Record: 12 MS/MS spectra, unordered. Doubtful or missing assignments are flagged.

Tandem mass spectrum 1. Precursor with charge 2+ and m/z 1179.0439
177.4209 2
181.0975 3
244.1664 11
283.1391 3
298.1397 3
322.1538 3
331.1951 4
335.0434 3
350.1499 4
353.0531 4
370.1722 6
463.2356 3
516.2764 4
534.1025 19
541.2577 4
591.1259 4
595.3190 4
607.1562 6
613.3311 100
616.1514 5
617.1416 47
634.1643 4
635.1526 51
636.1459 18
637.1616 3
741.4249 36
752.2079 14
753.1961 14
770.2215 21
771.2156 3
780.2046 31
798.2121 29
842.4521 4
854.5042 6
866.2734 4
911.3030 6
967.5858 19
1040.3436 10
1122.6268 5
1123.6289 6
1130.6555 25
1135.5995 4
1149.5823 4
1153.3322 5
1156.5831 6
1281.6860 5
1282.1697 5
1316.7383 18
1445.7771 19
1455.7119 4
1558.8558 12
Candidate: DDM[Oxidation]EMC[Carbamidomethyl]ELNLEETGLTRKR at M+1
Chance of being right: 20%
Also possible: DDMEM[Oxidation]C[Carbamidomethyl]ELNLEETGLTRKR at M+1 (confidence 10%)
Neutral mass: 2356.073 Da (M+1 peak)
Annotated peaks (first sequence): 780.20: b6-H2O, 798.21: b6, 1316.74: y11, 1558.86: y13, 1040.34: b8

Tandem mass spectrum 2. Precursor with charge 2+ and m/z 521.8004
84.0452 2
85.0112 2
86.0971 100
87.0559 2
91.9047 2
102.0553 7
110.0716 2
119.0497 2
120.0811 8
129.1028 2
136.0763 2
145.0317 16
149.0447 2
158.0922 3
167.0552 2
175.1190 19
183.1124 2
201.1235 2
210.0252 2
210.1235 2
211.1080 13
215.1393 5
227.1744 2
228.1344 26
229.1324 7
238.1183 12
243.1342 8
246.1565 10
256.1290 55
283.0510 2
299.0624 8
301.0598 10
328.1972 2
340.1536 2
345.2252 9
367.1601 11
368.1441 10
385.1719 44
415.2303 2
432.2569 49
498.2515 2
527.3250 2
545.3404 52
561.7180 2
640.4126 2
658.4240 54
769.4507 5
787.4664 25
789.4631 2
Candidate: [Formyl]-NLELLSVAR
Chance of being right: 85%
Also possible: n/a
Chemical formula: C45H79N13O15; Error: +4.2 ppm; Cleavages seen: 7 of 8; Neutral mass: 1041.586 Da
Annotated peaks: 86.10: L/I immonium, 256.13: b2, 658.42: y6, 545.34: y5, 432.26: y4, 385.17: b3, 228.13: a2, 787.47: y7, 175.12: y1, 238.12: b2-H2O, 367.16: b3-H2O, 368.14: b3-NH3, 246.16: y2, 345.23: y3, 243.13: internal LE, 102.06: E immonium, 229.13: y2-NH3, 215.14: internal LE-CO, 769.45: y7-H2O, 158.09: y1-NH3, 498.25: b4, 87.06: N immonium, 227.17: internal LL, 201.12: internal LS, 415.23: y4-NH3, 527.33: y5-H2O, 640.41: y6-H2O, 183.11: internal LS-H2O, 84.05: E-H2O immonium, 328.20: y3-NH3

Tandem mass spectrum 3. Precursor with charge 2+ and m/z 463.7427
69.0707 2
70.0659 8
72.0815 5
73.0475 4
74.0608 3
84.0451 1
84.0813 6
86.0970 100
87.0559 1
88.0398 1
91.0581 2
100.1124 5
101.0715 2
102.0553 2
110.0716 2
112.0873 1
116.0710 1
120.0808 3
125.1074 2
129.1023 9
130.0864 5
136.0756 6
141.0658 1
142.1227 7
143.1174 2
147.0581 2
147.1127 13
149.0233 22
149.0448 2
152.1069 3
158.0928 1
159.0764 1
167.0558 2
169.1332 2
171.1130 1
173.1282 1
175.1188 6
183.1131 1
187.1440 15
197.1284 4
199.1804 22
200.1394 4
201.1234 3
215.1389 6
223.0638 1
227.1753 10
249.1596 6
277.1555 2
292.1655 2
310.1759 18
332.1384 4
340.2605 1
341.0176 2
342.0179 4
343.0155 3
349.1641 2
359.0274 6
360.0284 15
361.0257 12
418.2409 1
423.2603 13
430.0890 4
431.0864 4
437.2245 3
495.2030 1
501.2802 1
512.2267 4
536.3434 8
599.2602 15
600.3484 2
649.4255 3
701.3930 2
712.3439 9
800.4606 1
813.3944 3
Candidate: LTISYC[Propionamide]R
Chance of being right: 75%
Also possible: n/a
Neutral mass: 925.471 Da
Annotated peaks: 86.10: L/I immonium, 187.14: a2, 599.26: y4, 712.34: y5, 175.12: y1, 136.08: Y immonium, 215.14: b2, 197.13: b2-H2O, 332.14: y2-NH3, 512.23: y3, 74.06: T immonium, 813.39: y6, 349.16: y2, 158.09: y1-NH3, 495.20: y3-NH3, 112.09: R-NH3 immonium

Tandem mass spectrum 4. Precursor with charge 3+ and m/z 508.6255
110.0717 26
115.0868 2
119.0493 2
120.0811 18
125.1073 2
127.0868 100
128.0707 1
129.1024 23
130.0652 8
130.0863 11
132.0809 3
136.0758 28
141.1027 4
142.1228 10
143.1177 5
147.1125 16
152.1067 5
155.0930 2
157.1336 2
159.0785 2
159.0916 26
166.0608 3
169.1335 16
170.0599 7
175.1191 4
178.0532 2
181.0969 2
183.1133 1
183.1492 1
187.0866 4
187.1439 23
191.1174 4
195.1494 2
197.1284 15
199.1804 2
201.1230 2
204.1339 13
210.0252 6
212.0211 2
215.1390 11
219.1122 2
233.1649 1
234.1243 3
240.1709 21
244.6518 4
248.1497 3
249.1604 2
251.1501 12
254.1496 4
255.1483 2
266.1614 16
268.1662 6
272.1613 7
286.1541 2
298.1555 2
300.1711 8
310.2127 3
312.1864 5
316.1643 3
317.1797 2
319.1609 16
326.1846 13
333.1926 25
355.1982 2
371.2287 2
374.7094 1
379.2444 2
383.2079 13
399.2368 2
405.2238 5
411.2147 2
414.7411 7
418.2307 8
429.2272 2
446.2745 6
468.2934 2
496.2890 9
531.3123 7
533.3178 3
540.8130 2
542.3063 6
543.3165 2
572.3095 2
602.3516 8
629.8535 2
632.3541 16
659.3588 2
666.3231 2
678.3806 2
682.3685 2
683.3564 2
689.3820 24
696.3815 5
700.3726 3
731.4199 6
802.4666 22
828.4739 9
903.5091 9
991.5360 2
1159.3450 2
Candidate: [Carbamidomethyl]-PLHKYPVWLWK
Chance of being right: 70%
Also possible: n/a
Neutral mass: 1522.855 Da
Annotated peaks: 127.09: a1, 136.08: Y immonium, 110.07: H immonium, 159.09: W immonium, 333.19: y2, 689.38: b10^2, 129.10: y1-H2O, 240.17: a2, 632.35: y4, 169.13: internal PV-CO, 266.16: internal HK, 147.11: y1, 197.13: internal PV, 383.21: internal PVW, 251.15: internal LH, 130.09: y1-NH3, 828.47: y6, 496.29: internal PVWL, 300.17: internal WL, 414.74: y6^2, 446.27: y3, 542.31: internal LHKY, 268.17: b2, 731.42: y5, 405.22: b3, 696.38: b5, 316.16: y2-NH3, 533.32: b4, 682.37: internal PVWLW, 286.15: internal VW, 991.54: y7, 399.24: internal VWL, 379.24: internal LHK

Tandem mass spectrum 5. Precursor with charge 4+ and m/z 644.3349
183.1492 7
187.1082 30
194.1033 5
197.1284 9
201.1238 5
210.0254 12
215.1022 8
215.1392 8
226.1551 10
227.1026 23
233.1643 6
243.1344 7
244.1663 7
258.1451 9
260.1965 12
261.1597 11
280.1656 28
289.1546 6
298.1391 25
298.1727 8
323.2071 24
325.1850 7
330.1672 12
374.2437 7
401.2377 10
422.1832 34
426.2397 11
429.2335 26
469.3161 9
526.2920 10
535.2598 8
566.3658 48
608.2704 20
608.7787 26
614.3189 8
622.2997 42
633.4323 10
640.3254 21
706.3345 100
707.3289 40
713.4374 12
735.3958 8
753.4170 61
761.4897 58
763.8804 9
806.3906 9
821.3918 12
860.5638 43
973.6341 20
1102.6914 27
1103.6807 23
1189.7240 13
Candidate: TLDVDYVLVIFGGVIGYSGDDINK at M+2
Chance of being right: 60%
Also possible: DVVMTQTPLSLPVSLGDQASISC[Carbamidomethyl]R (confidence 10%); TLDVDYVLVIFGGVIGYSGDDIN[Deamidated]K at M+1 (confidence 5%)
Neutral mass: 2573.310 Da (M+2 peak)
Annotated peaks (first sequence): 707.33: b6, 429.23: b4, 330.17: b3, 261.16: y2, 401.24: a4, 806.39: b7, 197.13: b2-H2O, 215.14: b2, 374.24: y3

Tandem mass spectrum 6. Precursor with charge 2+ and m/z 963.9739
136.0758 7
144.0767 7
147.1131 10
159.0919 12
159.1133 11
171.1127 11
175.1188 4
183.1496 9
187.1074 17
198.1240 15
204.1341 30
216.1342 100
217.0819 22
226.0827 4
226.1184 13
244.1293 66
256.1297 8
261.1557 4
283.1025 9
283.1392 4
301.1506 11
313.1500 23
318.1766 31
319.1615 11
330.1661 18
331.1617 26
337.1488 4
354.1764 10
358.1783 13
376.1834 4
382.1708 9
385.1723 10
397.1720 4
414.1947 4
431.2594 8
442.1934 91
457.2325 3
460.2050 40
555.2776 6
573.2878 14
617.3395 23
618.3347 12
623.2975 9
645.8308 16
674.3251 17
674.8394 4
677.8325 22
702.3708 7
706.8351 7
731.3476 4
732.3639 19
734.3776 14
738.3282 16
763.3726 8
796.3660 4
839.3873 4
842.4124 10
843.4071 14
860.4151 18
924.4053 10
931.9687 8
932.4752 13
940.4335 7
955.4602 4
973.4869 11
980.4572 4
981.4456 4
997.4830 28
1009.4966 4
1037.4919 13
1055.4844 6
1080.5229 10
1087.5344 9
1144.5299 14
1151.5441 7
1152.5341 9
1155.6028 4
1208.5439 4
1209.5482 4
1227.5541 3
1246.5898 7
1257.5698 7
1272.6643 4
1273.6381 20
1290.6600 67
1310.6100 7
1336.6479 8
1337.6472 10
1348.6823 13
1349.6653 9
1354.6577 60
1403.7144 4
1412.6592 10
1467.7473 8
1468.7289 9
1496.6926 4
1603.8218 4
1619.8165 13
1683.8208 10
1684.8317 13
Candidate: [Carbamidomethyl]-SVSELPIM[Oxidation]HQDWLNGK
Chance of being right: 75%
Also possible: n/a
Neutral mass: 1925.933 Da
Annotated peaks: 216.13: a2, 442.19: b4-H2O, 1290.66: y11-CH4SO, 244.13: b2, 1354.66: y11, 460.21: b4, 318.18: y3, 204.13: y2, 997.48: y8, 331.16: b3, 617.34: y5, 313.15: b3-H2O, 217.08: internal SE, 677.83: y11^2, 732.36: y6, 330.17: internal SEL, 860.42: y7, 187.11: y2-NH3, 645.83: y11-CH4SO^2, 738.33: internal PIM[Oxidation]HQD, 1144.53: y9, 734.38: y12^2, 573.29: b5, 843.41: y7-NH3, 1619.82: y14-CH4SO, 358.18: internal PIM[Oxidation], 1684.83: y14 isotope, 932.48: precursor-CH4SO^2 isotope, 226.12: b2-H2O, 159.09: W immonium, 301.15: y3-NH3, 1683.82: y14, 1080.52: y9-CH4SO, 842.41: y14^2, 1337.65: y11-NH3, 147.11: y1, 623.30: internal PIM[Oxidation]HQ, 1467.75: y12, 1336.65: y11-H2O, 431.26: y4, 931.97: precursor-CH4SO^2, 1310.61: b11, 702.37: y12-CH4SO^2, 555.28: b5-H2O, 980.46: y8-NH3, 955.46: precursor-NH3^2, 1496.69: b12

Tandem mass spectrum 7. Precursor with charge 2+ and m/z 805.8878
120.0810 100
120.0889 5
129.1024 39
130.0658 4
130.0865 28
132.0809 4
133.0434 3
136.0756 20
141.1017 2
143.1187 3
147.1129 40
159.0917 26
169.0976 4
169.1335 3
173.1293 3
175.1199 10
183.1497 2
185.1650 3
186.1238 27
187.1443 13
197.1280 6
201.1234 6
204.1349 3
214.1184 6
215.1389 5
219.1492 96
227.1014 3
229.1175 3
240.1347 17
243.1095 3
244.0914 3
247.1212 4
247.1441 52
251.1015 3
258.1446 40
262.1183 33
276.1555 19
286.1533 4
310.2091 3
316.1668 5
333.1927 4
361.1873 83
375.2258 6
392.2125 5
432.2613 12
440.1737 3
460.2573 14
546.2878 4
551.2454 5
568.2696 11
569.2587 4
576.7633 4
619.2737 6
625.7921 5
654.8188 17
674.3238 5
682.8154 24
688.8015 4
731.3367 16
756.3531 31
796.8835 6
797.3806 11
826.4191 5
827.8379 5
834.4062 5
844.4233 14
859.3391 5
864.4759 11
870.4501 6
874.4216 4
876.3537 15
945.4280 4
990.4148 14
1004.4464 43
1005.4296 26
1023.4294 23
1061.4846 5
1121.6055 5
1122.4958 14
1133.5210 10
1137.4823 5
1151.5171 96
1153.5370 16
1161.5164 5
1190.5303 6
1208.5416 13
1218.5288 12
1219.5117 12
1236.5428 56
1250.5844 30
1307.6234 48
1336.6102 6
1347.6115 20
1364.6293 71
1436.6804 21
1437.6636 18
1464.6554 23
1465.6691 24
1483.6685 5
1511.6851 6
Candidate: unknown
Neutral mass: 1609.761 Da

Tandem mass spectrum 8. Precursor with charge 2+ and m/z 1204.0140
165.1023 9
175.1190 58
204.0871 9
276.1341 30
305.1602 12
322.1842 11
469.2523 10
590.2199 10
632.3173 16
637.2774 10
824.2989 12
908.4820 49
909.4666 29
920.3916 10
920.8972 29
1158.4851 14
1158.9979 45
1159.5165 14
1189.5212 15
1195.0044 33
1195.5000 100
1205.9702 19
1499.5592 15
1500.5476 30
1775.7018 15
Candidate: FQYEC[Carbamidomethyl]GNYSGAAEYLYFFR + a sodium ion in place of a proton (+21.982 Da) (site open)
Chance of being right: 40%
Also possible: n/a
Neutral mass: 2406.013 Da
Annotated peaks: 1195.50: precursor-NH3^2, 175.12: y1, 908.48: y6, 1195.00: precursor-H2O^2, 276.13: b2, 632.32: y4, 1775.70: b15, 1499.56: b13, 305.16: y2-NH3, 322.18: y2, 469.25: y3, 590.22: b4

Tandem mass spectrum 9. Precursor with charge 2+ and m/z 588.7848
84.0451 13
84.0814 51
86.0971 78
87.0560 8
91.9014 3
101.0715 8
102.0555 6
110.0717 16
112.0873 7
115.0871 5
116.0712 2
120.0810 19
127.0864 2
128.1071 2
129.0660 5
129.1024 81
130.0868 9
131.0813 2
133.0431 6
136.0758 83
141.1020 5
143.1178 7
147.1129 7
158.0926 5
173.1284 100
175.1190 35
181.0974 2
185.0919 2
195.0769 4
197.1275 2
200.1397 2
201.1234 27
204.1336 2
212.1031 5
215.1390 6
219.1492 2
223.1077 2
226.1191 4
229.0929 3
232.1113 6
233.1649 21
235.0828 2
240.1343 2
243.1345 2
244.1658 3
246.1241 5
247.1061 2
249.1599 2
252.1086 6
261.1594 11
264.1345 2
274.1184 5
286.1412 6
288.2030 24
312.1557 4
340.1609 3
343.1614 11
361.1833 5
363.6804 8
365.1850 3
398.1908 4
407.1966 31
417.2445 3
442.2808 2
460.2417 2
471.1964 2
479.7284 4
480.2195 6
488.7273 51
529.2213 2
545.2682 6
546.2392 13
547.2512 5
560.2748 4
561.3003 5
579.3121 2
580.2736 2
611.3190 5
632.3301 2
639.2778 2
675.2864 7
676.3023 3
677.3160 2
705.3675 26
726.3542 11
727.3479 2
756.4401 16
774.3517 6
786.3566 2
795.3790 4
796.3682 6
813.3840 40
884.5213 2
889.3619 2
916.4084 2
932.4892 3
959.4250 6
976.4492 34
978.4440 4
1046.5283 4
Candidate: SLYSDH[Carbamidomethyl]ELR
Chance of being right: 70%
Also possible: n/a
Neutral mass: 1175.555 Da
Annotated peaks: 173.13: a2, 136.08: Y immonium, 86.10: L/I immonium, 488.73: y7^2, 813.38: y6, 175.12: y1, 976.45: y7, 407.20: y6^2, 201.12: b2, 288.20: y2, 110.07: H immonium, 84.05: E-H2O immonium, 726.35: y5, 363.68: y5^2, 112.09: R-NH3 immonium, 480.22: y7-NH3^2, 215.14: internal EL-CO, 545.27: y8^2, 102.06: E immonium, 959.43: y7-NH3, 158.09: y1-NH3, 398.19: y6-H2O^2, 795.38: y6-H2O, 417.24: y3, 243.13: internal EL, 580.27: precursor-NH3^2, 889.36: b7

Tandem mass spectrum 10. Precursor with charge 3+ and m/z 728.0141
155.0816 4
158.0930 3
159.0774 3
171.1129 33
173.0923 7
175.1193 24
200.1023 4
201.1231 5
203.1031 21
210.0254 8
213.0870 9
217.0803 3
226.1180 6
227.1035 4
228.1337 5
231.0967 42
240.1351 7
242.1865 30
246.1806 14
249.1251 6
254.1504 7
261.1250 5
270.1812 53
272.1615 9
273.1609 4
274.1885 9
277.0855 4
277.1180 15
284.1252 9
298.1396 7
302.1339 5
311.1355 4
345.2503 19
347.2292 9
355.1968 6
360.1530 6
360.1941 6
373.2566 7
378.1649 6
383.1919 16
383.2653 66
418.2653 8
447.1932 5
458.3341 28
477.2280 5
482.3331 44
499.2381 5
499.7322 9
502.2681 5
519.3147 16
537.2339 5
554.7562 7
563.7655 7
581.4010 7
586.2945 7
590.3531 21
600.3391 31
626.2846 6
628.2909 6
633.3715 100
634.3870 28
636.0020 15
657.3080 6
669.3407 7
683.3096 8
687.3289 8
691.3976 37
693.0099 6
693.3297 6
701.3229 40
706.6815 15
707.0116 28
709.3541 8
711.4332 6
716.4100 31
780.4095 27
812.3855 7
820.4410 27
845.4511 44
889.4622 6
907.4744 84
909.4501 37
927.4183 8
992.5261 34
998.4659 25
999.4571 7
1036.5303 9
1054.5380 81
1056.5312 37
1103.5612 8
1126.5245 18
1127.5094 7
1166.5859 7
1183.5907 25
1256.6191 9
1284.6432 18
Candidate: EKD[Carbamidomethyl]RDPEAQFEM[Oxidation]PYVVR
Chance of being right: 35%
Also possible: EK[Carbamidomethyl]DRDPEAQFEM[Oxidation]PYVVR (confidence 15%); [Carbamidomethyl]-EKDRDPEAQFEM[Oxidation]PYVVR (confidence 10%); EKDRD[Carbamidomethyl]PEAQFEM[Oxidation]PYVVR (confidence 5%)
Neutral mass: 2181.020 Da
Annotated peaks (first sequence): 633.37: y5, 845.45: y7-CH4SO, 701.32: b5, 909.45: y7, 1056.53: y8, 992.53: y8-CH4SO, 716.41: y6-CH4SO, 707.01: precursor-CH4SO^3 isotope, 780.41: y6, 998.47: b8, 175.12: y1, 1126.52: b9, 706.68: precursor-CH4SO^3, 499.73: b8^2, 274.19: y2, 927.42: b7, 683.31: b5-H2O, 563.77: b9^2, 298.14: internal PEA, 586.29: b4, 240.14: b2-H2O, 373.26: y3, 554.76: b9-H2O^2, 360.19: internal PYV, 628.29: b10-H2O^2, 158.09: y1-NH3

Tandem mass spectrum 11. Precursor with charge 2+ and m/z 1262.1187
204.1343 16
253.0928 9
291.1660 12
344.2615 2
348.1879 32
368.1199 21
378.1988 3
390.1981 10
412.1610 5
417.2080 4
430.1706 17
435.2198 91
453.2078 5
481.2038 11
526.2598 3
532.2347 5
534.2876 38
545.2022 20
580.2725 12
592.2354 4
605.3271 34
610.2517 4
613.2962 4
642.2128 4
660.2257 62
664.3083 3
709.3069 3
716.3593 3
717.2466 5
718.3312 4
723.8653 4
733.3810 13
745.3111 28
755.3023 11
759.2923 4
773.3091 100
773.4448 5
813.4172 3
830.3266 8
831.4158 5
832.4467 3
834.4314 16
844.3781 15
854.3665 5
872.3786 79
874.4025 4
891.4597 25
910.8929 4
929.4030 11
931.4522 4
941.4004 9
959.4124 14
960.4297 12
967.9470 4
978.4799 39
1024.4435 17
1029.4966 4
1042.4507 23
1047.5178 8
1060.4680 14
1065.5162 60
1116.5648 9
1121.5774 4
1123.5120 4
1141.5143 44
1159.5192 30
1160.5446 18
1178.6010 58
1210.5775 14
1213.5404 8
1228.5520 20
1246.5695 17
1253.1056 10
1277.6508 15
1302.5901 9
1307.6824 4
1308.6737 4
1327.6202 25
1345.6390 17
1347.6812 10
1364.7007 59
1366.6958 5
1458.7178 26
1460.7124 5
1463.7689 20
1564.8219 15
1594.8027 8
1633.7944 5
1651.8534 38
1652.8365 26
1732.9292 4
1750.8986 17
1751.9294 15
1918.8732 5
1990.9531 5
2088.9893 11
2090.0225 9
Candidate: no reliable match
Neutral mass: 2522.223 Da

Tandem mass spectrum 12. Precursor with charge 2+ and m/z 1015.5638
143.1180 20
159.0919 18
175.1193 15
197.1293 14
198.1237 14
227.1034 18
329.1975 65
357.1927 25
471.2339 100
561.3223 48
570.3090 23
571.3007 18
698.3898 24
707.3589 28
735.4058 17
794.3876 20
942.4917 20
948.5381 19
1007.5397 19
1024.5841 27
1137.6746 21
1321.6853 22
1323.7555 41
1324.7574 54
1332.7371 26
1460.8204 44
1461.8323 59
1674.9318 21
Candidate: [Carbamidomethyl]-IWNVHSVLNVLHSLVDK
Chance of being right: 75%
Also possible: n/a
Neutral mass: 2029.113 Da
Annotated peaks: 471.23: b3, 329.20: a2, 1461.83: y13 isotope, 1324.76: y12 isotope, 561.32: y5, 1460.82: y13, 1323.76: y12, 707.36: b5, 1024.58: y9, 1332.74: b11, 357.19: b2, 698.39: y6, 570.31: b4, 1137.67: y10, 942.49: b16^2, 794.39: b6, 143.12: a1, 1007.54: y9-NH3, 159.09: W immonium, 735.41: b12^2

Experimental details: The sample originates from Homo sapiens. Recorded for this sample: strain: HEK293T; material: cells; treatment: paclitaxel (mitotic arrest); time: mitosis; medium: DMEM with 10% fetal bovine serum; extract: anti-FLAG immunoprecipitation, in-gel digest. The digesting enzyme was trypsin. Fragmentation: HCD; instrument: Q Exactive HF.